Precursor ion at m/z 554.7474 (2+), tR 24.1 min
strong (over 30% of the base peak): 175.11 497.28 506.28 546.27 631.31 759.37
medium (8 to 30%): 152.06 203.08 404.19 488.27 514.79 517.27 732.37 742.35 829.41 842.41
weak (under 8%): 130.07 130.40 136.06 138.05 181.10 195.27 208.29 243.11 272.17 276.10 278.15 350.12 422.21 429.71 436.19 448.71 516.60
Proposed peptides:
1. MAM[Oxidation]QNLNDR | 0.95
PTMs: oxidation on M3
Share of listed intensity explained: 29%
Backbone bonds with an ion: 5 of 8
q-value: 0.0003
Organism: Homo sapiens
Order taken from the database: M1-A2, N7-R9
Matched peaks: b(2) at 203.08; b(3) at 350.12; y(3) at 404.19; y(4) at 517.27; y(5) at 631.31; y(6)-NH3 at 742.35; y(6) at 759.37; y(7)-CH4SO at 842.41

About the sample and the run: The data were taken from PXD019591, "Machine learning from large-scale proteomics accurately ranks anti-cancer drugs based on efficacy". Species: Homo sapiens. Sample conditions: material: cancer cell line. Digested with trypsin. Acquisition instrument: Q Exactive Plus.